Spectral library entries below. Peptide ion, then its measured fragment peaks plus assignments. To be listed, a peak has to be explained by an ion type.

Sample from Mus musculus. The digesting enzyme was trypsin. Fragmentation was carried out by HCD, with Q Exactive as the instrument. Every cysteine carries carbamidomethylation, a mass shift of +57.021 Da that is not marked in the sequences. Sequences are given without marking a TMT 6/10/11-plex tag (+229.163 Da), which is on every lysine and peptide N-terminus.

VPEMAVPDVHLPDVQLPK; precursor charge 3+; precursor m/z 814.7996
    [473.329,1000] "y2"
    [110.072,795] "H immonium"
    [230.170,668] "whole tag"
    [856.480,496] "b6"
    [213.087,404] "internal PD"
    [329.239,359] "b1"
    [757.412,303] "b5"
    [301.244,211] "a1"
    [376.276,202] "y1"
    [1025.620,198] "y7"
    [312.155,177] "internal VPD"
    [1068.560,174] "b8"
    [237.135,151] "internal VH"
    [1167.629,138] "b9"
    [586.413,123] "y3"
    [686.375,101] "b4"
    [449.215,90] "internal PDVH"
    [350.219,81] "internal VHL"
    [555.334,81] "b3"
    [223.155,78] "internal HL-28"
    [440.214,75] "internal PDVQ"
    [251.150,73] "internal HL"
    [429.181,70] "internal PEMA"
    [185.092,68] "internal PD-28"
    [227.103,64] "internal PE"
    [652.847,64] "b10^2"
    [528.249,52] "internal PEMAV"
    [828.485,47] "a6"
    [714.473,44] "y4"
    [209.140,43] "internal VH-28"
    [358.143,39] "internal PEM"
    [553.299,39] "internal PDVQL"
    [697.445,36] "y4-17"
    [228.134,36] "internal VQ"
    [729.416,31] "a5"
    [562.299,29] "internal PDVHL"
    [326.171,27] "internal LPD"
    [199.108,19] "internal PE-28"
    [1138.709,17] "y8"
Estimated confidence: 0.99

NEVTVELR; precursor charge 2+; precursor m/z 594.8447
    [288.203,1000] "y2"
    [230.171,737] "whole tag"
    [175.119,697] "y1"
    [473.256,374] "b2"
    [673.372,308] "b4"
    [572.325,257] "b3"
    [158.093,236] "y1-17"
    [901.484,235] "b6"
    [655.362,163] "b4-18"
    [271.177,146] "y2-17"
    [344.214,134] "b1"
    [772.441,127] "b5"
    [445.262,124] "a2"
    [112.087,122] "R-17 immonium"
    [586.334,86] "p-17^2"
    [754.430,86] "b5-18"
    [201.124,74] "internal VT"
    [102.056,70] "E immonium"
    [157.109,66] "y1-18"
    [229.118,55] "internal EV"
    [716.432,54] "y6"
    [617.361,49] "y5"
    [316.219,47] "a1"
    [544.330,47] "a3"
    [744.446,41] "a5"
    [585.839,25] "p-18^2"
Estimated confidence: 0.99

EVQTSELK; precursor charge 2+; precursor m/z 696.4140
    [230.170,1000] "whole tag"
    [359.213,616] "b1"
    [376.276,426] "y1"
    [331.218,279] "a1"
    [458.282,267] "b2"
    [489.360,265] "y2"
    [903.464,228] "b6"
    [586.341,221] "b3"
    [806.483,160] "y5"
    [705.435,135] "y4"
    [430.287,132] "a2"
    [687.395,128] "b4"
    [1033.610,117] "y7"
    [618.403,78] "y3"
    [934.542,75] "y6"
    [1016.545,71] "b7"
    [558.346,61] "a3"
    [875.469,59] "a6"
    [774.420,53] "b5"
    [917.519,52] "y6-17"
    [916.529,39] "y6-18"
    [885.453,38] "b6-18"
    [669.377,32] "b4-18"
    [600.392,32] "y3-18"
    [659.393,26] "a4"
    [102.056,22] "E immonium"
Estimated confidence: 0.99

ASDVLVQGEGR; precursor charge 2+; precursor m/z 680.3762
    [230.170,1000] "whole tag"
    [503.267,581] "b3"
    [232.141,402] "y2"
    [715.419,350] "b5"
    [602.335,281] "b4"
    [175.119,272] "y1"
    [857.485,229] "y8"
    [158.093,178] "y1-17"
    [301.208,165] "b1"
    [273.213,157] "a1"
    [814.489,119] "b6"
    [215.114,103] "y2-17"
    [112.087,85] "R-17 immonium"
    [102.055,59] "E immonium"
    [388.241,58] "b2"
    [418.204,58] "y4"
    [401.177,53] "y4-17"
    [1059.545,51] "y10"
    [758.420,51] "y7"
    [645.330,50] "y6"
    [671.868,46] "p-17^2"
    [187.071,44] "internal GE"
    [529.235,44] "y5-17"
    [101.071,37] "Q immonium"
Estimated confidence: 0.99